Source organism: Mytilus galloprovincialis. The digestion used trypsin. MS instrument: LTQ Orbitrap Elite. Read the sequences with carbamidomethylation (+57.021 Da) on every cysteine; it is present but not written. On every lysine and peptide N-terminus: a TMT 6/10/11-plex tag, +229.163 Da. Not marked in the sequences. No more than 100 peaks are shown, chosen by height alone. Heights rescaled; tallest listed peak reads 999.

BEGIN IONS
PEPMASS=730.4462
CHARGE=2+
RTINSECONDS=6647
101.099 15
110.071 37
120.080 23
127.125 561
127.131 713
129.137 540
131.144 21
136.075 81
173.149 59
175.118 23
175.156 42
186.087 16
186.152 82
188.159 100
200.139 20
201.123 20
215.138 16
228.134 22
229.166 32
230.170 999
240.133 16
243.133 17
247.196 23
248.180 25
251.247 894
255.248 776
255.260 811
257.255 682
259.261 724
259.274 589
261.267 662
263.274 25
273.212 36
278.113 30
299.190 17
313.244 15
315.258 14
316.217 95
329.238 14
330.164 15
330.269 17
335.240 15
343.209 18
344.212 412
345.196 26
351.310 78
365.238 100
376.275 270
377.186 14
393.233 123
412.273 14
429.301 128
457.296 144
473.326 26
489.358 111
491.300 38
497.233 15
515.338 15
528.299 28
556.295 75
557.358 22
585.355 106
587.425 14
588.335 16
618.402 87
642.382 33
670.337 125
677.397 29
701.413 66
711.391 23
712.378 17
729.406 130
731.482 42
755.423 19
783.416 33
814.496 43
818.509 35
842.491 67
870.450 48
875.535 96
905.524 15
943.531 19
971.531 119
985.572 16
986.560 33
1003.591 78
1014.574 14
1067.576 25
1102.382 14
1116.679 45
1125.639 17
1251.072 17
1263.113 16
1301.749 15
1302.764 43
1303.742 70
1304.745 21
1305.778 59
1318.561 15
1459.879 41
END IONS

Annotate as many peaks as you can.
reporter ion 127.125, reporter ion 127.131, reporter ion 129.137, reporter ion 131.144, cleaved tag 230.170, a(1) 316.217, b(1) 344.212, y(1) 376.275, a(2) 429.301, b(2) 457.296, y(2) 489.358, a(3) 557.358, b(3) 585.355, y(3) 618.402, b(5)-18 711.391, b(5)-17 712.378, a(6) 814.496, y(5) 818.509, b(6) 842.491, y(6) 875.535, b(7) 971.531, y(7)-17 986.560, y(7) 1003.591, y(8) 1116.679, precursor 1459.879

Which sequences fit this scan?
- NIQGSLELK - almost certain

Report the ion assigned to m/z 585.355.
The peak at m/z 585.355 is the ion b(3), which here means the first 3 residues (NIQ), charge 1+.